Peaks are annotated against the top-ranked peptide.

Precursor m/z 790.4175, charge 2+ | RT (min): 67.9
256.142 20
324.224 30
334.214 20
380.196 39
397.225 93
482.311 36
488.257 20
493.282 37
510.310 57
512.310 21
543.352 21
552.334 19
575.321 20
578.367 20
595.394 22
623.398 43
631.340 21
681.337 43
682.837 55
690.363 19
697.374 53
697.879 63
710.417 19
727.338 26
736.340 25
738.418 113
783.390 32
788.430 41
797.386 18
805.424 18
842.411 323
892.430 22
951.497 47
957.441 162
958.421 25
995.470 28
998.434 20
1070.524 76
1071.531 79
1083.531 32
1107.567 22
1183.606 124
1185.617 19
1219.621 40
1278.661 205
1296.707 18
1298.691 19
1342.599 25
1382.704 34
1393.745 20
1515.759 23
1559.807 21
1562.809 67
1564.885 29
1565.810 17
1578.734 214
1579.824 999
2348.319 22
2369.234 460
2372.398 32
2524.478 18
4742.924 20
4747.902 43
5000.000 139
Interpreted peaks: y4 (488.257); y7 (842.411); y8 (957.441); y9 (1070.524); y10 (1183.606); y11 (1296.707); y12 (1393.745); y12++ (697.374); b3 (397.225); b4 (510.310); b5 (623.398); b6 (738.418); y6-H2O (727.338); a2 (256.142); a4 (482.311); a5 (595.394); prec (1579.824); y12++ M+1 (697.879); y9 M+1 (1071.531)
Peptide call: WPLIIDPQEQANR - confident, 99%
Mods: none | Backbone bonds with an ion: 7 of 12 | Observed mass: 1578.820 Da | Residues the ladder does not order: P7-E9, Q10-R13

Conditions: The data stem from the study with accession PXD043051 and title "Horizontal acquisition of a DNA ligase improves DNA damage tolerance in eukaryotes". The sample originates from Adineta vaga. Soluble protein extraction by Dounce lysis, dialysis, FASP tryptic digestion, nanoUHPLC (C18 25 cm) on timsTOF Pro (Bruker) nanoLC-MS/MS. Digested with trypsin. The measurements were made on timsTOF Pro.